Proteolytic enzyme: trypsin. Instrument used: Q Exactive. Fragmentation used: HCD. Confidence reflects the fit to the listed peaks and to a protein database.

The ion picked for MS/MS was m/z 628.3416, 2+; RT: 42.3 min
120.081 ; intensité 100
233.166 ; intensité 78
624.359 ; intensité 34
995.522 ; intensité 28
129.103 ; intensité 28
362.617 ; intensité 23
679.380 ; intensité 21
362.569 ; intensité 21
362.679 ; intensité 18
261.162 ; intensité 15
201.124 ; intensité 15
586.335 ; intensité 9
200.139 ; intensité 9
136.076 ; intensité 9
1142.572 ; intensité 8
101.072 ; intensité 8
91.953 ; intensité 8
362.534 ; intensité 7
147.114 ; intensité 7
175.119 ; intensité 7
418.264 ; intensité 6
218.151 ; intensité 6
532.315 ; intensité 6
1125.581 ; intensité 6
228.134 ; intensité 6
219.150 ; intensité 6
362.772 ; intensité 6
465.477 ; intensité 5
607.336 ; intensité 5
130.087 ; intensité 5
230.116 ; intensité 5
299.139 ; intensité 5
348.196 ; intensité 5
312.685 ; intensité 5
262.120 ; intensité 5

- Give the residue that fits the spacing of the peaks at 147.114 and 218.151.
  Gap: 71.037 | Match: alanine (A) | Residue mass: 71.037

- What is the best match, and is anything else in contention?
  * IFSTQFNSIAK (confidence 99%)

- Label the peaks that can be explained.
  147.114 -> y1, 218.151 -> y2, 418.264 -> y4, 532.315 -> y5, 679.380 -> y6, 995.522 -> y9, 261.162 -> b2, 348.196 -> b3, 129.103 -> y1-H2O, 130.087 -> y1-NH3, 200.139 -> y2-H2O, 201.124 -> y2-NH3, 233.166 -> a2, 230.116 -> int. TQ, 262.120 -> int. FN, 101.072 -> imm Q, 120.081 -> imm F